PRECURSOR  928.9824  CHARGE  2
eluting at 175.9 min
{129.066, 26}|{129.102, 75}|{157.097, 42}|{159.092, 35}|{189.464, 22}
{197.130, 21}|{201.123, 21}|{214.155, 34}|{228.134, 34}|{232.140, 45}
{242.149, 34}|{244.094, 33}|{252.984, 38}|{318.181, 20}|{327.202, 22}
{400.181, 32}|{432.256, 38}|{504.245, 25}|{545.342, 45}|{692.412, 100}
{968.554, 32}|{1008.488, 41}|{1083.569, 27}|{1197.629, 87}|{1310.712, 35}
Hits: {"[Carbamyl]-LAGDFLNDYLFLTVGR": "85%"}
PTMs: carbamylation on the N-terminus | Error: +1.8 ppm | Share of listed intensity explained: 70% | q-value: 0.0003 | Observed mass: 1855.950 Da | Order not shown by the fragments: G3-D4, Y9-L10, T13-V14, G15-R16
Fragment matches: {"y2": 232.140, "y4": 432.256, "y5": 545.342, "y6": 692.412, "y8": 968.554, "y9": 1083.569, "y10": 1197.629, "y11": 1310.712, "b1": 157.097, "b2": 228.134, "b4": 400.181, "a1": 129.102, "int AG": 129.066, "int TV": 201.123, "int AGD": 244.094}

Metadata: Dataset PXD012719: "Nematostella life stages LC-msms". Taxon: Nematostella vectensis. Proteins were proteolysed with trypsin. Instrument and fragmentation method: Q Exactive, HCD.